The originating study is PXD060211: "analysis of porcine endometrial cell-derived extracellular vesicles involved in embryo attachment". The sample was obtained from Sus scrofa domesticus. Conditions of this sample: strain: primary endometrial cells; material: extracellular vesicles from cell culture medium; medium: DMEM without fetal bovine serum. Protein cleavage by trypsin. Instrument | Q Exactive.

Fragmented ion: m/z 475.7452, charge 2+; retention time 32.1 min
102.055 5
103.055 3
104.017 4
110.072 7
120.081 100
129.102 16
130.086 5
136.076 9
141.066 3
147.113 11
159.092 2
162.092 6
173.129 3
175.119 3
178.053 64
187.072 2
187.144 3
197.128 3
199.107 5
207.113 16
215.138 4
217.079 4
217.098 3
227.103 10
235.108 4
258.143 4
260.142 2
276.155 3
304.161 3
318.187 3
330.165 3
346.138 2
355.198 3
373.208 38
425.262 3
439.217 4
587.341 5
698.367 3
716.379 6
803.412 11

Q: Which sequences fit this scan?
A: FSELTPEK (prob. 99%)

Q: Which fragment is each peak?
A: [(102.055, "imm. E"), (120.081, "imm. F"), (129.102, "y1-H2O"), (130.086, "y1-NH3"), (147.113, "y1"), (187.144, "internal LT-CO"), (197.128, "internal LT-H2O"), (199.107, "internal TP"), (207.113, "a2"), (215.138, "internal LT"), (217.098, "b2-H2O"), (227.103, "internal PE"), (235.108, "b2"), (258.143, "y2-H2O"), (276.155, "y2"), (330.165, "internal SEL"), (346.138, "b3-H2O"), (355.198, "y3-H2O"), (373.208, "y3"), (587.341, "y5"), (698.367, "y6-H2O"), (716.379, "y6"), (803.412, "y7")]

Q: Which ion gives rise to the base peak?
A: The peak at m/z 120.081 comes from imm. F, that is, the immonium ion of phenylalanine.

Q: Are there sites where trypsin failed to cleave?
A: Missed cleavages: none.